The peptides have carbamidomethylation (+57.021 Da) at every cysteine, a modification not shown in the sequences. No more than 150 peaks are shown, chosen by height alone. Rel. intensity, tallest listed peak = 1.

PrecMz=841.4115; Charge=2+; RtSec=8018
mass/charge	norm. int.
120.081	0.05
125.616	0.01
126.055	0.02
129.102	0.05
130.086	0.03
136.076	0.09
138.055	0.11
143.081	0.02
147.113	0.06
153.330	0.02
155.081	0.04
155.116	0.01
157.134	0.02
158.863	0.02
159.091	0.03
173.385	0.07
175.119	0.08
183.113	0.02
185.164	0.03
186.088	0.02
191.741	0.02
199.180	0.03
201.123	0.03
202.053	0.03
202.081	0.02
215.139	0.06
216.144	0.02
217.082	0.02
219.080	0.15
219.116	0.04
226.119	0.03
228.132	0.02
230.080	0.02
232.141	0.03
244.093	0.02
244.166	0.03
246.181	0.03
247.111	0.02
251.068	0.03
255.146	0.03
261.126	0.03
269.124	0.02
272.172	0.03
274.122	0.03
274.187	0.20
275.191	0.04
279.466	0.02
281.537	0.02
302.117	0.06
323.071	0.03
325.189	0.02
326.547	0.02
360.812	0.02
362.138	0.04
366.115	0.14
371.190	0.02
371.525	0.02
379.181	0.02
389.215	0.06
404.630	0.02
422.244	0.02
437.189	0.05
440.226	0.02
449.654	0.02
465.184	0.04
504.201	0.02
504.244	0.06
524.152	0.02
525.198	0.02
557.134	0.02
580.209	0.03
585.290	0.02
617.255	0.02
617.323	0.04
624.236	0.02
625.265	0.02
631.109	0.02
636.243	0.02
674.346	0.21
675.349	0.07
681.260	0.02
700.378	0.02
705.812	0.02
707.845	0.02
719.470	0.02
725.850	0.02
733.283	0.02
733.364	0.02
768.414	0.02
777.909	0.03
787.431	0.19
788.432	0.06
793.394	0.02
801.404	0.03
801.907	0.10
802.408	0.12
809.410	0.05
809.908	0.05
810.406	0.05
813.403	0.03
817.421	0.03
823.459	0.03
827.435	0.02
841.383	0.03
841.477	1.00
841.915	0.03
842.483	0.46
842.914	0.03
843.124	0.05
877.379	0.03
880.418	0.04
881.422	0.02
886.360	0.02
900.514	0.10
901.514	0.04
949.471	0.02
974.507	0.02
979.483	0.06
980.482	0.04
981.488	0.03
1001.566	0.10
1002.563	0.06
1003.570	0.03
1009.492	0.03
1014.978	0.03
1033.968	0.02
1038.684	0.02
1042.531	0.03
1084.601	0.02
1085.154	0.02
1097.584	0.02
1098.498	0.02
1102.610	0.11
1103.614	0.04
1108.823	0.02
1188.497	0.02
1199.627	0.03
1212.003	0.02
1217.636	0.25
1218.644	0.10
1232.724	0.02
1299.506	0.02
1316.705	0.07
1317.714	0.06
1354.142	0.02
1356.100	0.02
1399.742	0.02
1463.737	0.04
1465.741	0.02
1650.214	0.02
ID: AM(+15.99)M(+15.99)VDTTILGLDDVR (prob. 0.99)
Modified residues: oxidation on M2 and oxidation on M3 | Molecular formula: C69H120N18O26S2 | Share of listed intensity explained: 41% | Neutral mass: 1680.808 Da
Fragment ions: b2-CH4SO (155.081), y1 (175.119), TI internal (215.139), TI internal isotope (216.144), DT internal (217.082), b2 (219.080), M(+15.99)V-CO internal (219.116), M(+15.99)V internal (247.111), y2 (274.187), y2 isotope (275.191), b3-CH4SO (302.117), M(+15.99)VD internal (362.138), b3 (366.115), y3 (389.215), a4 (437.189), b4 (465.184), y4 (504.244), b5 (580.209), b6-CH4SO (617.255), y5 (617.323), y6 (674.346), y6 isotope (675.349), b6 (681.260), y7 (787.431), y7 isotope (788.432), precursor-CH4SO 2+ (809.410), precursor-CH4SO 2+ isotope (809.908), precursor-CH4SO 2+ 2nd isotope (810.406), b8-H2O (877.379), y8 (900.514), y8 isotope (901.514), y9 (1001.566), y9 isotope (1002.563), y9 2nd isotope (1003.570), y10-H2O (1084.601), y10 (1102.610), y10 isotope (1103.614), y11-H2O (1199.627), y11 (1217.636), y11 isotope (1218.644), y12 (1316.705), y12 isotope (1317.714), y13-CH4SO (1399.742), y13 (1463.737)

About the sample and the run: Cleavage enzyme: trypsin. These are HCD spectra acquired on Orbitrap Fusion.